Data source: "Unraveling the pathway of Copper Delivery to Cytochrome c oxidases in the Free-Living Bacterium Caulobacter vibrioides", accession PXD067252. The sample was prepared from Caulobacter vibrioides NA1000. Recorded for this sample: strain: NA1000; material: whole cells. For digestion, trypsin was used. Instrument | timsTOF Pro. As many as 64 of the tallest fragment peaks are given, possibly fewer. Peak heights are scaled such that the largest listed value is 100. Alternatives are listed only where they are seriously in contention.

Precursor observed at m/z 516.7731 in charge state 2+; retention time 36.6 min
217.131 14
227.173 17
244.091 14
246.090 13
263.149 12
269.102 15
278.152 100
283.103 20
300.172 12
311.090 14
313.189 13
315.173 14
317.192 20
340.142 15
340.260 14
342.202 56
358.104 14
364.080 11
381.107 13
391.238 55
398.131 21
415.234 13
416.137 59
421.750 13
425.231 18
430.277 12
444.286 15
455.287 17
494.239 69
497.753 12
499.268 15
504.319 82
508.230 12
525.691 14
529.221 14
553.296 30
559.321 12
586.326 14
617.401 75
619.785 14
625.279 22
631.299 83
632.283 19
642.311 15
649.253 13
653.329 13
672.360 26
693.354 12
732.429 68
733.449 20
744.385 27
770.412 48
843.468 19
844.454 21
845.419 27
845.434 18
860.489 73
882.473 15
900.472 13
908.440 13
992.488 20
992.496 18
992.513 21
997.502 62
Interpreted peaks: {"y2+": 278.152, "b3-H2O+": 283.103, "internal LLI": 340.260, "internal DLL": 342.202, "y3+": 391.238, "b4-H2O+": 398.131, "b4+": 416.137, "y7-H2O++": 421.750, "internal DLLI": 455.287, "y4+": 504.319, "b5+": 529.221, "y5+": 617.401, "b6-NH3+": 625.279, "b6+": 642.311, "y6+": 732.429, "y7-NH3+": 843.468, "y7+": 860.489, "y8-NH3+": 900.472}
Matches:
#1 DGQDLLIMK	confident, 99%
Mods: none | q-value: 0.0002 | Taxon: Caulobacter vibrioides | Cleavage: one end was not made by the enzyme